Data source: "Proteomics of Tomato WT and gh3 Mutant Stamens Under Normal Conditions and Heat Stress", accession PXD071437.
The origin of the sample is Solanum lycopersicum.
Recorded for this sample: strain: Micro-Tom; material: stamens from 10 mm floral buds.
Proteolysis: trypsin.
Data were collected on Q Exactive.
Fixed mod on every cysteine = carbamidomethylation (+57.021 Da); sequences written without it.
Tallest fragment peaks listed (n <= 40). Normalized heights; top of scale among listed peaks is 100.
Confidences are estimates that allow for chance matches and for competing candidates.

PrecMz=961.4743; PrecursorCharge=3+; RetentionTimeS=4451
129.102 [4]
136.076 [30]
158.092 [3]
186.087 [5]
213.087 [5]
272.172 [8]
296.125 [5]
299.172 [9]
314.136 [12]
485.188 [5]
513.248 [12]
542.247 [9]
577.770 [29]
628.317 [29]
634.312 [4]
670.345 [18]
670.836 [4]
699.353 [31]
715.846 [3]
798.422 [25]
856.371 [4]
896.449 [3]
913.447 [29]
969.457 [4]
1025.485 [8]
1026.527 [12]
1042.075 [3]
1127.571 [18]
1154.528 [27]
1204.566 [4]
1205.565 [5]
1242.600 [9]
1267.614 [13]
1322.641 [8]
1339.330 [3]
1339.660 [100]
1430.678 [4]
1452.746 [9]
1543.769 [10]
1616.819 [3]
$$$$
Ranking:
* NALKNEPEEEIYLPDTIDVAGGNQPR [very high]
Elemental formula: C124H196N34O45
Mass error: -2.9 ppm
Share of listed intensity explained: 94%
Bond coverage: 17 of 25
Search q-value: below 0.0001
From protein: Ras-related protein Rab7 (LOC101261599, A0A3Q7FVM4)
Location: 174-199
Taxon: Solanum lycopersicum
Measured neutral mass: 2881.401 Da
Residues the ladder does not order: N1-A2, K4-E6, P7-E8, G21-Q24, P25-R26
Labelled peaks: imm Y at 136.08, a2 at 158.09, b2 at 186.09, internal-PD at 213.09, y2 at 272.17, internal-PDT-H2O at 296.13, b3 at 299.17, internal-PDT at 314.14, internal-EPEE at 485.19, b9(2+) at 513.25, internal-PDTID at 542.25, b10(2+) at 577.77, y6 at 628.32, b11(2+) at 634.31, b6 at 670.35, y7 at 699.35, b12(2+) at 715.85, y8 at 798.42, b8 at 896.45, y9 at 913.45, b9 at 1025.49, y10 at 1026.53, y11 at 1127.57, b10 at 1154.53, y12 at 1242.60, b11 at 1267.61, y13-NH3 at 1322.64, y13 at 1339.66, b12 at 1430.68, y14 at 1452.75, b13 at 1543.77